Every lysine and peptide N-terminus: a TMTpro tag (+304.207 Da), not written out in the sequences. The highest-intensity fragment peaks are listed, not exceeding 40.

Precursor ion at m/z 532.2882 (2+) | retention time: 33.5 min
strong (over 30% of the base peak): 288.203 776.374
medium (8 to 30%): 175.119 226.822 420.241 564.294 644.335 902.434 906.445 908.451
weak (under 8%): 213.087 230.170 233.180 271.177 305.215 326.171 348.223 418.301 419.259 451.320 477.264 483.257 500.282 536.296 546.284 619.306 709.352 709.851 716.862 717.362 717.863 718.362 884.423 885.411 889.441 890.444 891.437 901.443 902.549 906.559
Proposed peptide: N[Deamidated]GSPDLR (prob. 0.98)
Calculated mass: 1062.5630 Da; Error: -1.1 ppm; Intensity explained: 66%; Bond coverage: 5 of 6; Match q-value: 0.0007; From protein: Uncharacterized protein (Bd0523, Q6MQE7); Location: 475-481; Taxon: Bdellovibrio bacteriovorus
Ions assigned:
- y1, 175.119
- int PD, 213.087
- y2-NH3, 271.177
- y2, 288.203
- intact tag, 305.215
- int PDL, 326.171
- b1, 420.241
- b2, 477.264
- y4-NH3, 483.257
- y4, 500.282
- a3, 536.296
- b3-H2O, 546.284
- b3, 564.294
- y6, 644.335
- b5, 776.374

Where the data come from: The protein sample was treated with trypsin for digestion. Measurements were performed with Orbitrap Fusion Lumos as the instrument.